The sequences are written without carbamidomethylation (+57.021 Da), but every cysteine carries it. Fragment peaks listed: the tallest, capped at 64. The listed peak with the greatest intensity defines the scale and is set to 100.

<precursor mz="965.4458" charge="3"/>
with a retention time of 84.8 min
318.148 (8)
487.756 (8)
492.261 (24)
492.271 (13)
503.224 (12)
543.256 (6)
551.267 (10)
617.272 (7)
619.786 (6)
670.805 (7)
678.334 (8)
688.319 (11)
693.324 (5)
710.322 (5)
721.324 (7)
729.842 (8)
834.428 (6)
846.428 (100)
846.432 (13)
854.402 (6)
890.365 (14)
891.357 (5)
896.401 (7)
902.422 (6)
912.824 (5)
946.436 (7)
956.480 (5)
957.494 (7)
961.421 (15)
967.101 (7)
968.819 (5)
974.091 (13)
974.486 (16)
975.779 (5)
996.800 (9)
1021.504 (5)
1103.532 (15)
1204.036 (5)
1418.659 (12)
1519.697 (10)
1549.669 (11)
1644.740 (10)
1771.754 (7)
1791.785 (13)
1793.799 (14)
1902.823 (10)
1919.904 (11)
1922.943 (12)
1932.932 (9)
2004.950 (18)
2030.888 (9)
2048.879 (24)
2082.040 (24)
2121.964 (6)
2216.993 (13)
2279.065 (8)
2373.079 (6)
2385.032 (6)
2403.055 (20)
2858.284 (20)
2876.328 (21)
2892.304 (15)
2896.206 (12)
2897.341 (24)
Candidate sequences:
1. SMVNANASDPLSSTTWEEQPAWSVMR [secure]
Chemical formula: C123H188N34O43S2
Precursor mass error: +5.0 ppm
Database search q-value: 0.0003
Neutral mass: 2893.316 Da
Marked peaks: 318.148 is b3+, 487.756 is y8++, 492.261 is y4+, 503.224 is b5+, 543.256 is y9-H2O++, 617.272 is b6+, 678.334 is y5+, 688.319 is b7+, 846.428 is y7+, 854.402 is y14++, 890.365 is b9+, 956.480 is y8-H2O+, 974.486 is y8+, 1103.532 is y9+, 1418.659 is y11+, 1519.697 is y12+, 1644.740 is b16-H2O+, 1791.785 is b17+, 1902.823 is b18-H2O+, 2004.950 is y17+, 2030.888 is b19-H2O+, 2048.879 is b19+, 2216.993 is b21+, 2385.032 is b22-H2O+, 2403.055 is b22+

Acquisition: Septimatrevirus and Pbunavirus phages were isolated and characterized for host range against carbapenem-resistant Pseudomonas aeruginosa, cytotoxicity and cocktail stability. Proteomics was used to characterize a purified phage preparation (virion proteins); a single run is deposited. The digestion used trypsin. The experiment used timsTOF HT as its mass spectrometer.